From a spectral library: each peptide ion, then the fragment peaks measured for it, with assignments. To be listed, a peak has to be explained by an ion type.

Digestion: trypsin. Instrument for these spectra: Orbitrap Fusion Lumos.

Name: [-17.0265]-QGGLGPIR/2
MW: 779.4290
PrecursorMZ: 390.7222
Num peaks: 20
112.087 3 R-NH3 immonium
141.066 3 a2
158.092 9 y1-NH3
169.060 9 b2
175.119 58 y1
198.087 2 a3
226.080 4 b3
268.166 5 internal LGP
271.177 4 y2-NH3
288.202 4 y2
311.172 6 a4
325.185 2 internal GLGP
339.168 3 b4
368.230 12 y3-NH3
385.254 25 y3
425.250 21 y4-NH3
442.276 100 y4
555.360 16 y5
612.381 73 y6
669.403 40 y7
Chance of being right: 0.99

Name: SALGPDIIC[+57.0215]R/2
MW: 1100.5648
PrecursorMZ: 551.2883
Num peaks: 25
127.086 4 internal GP-CO
131.081 14 a2
143.118 2 internal LG-CO
155.081 2 internal GP
159.076 16 b2
171.112 3 internal LG
175.119 5 y1
213.086 5 internal PD
254.150 3 b3-H2O
270.108 5 internal GPD
272.160 5 b3
318.124 2 y2-NH3
326.170 3 internal PDI
329.182 2 b4
335.148 5 y2
383.193 3 internal LGPD
431.209 1 y3-NH3
448.232 17 y3
472.255 2 y8++
561.318 21 y4
676.342 17 y5
773.395 81 y6
813.395 2 y7-NH3
830.417 100 y7
943.504 15 y8
Chance of being right: 0.99